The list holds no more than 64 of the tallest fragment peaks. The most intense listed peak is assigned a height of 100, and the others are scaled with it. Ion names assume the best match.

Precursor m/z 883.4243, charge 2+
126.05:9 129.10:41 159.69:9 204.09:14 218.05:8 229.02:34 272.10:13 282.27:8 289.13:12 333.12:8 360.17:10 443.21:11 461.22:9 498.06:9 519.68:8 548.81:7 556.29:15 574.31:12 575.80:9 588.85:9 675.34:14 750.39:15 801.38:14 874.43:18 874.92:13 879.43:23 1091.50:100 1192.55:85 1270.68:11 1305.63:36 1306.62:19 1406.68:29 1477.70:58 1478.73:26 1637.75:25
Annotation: b2-NH3 272.10 | b2 289.13 | b3 360.17 | b4-H2O 443.21 | b4 461.22 | b5-H2O 556.29 | b5 574.31 | b6 675.34 | y6 750.39 | parent-H2O++ 874.43 | parent-NH3++ 874.92 | y7 879.43 | y9 1091.50 | y10 1192.55 | y11 1305.63 | y12 1406.68 | y13 1477.70 | y14 1637.75
First choice: KC[Carbamidomethyl]ATITPDEARVEEF [very strong]
Mods: carbamidomethylation on C2; Calculated mass: 1764.8352 Da; Precursor error: -0.7 ppm; Intensity explained: 67%; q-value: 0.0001; Species: Homo sapiens; Neutral mass: 1764.834 Da; Order not fixed by the main ion series: P7-D8, A10-F15

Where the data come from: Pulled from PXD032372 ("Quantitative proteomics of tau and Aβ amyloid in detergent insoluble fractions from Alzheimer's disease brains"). The material is from Homo sapiens. Recorded for this sample: material: frontal cortex; clinical group: Alzheimer's disease. The digestion used Lys-N. Mass spectrometer Orbitrap Eclipse, fragmentation HCD.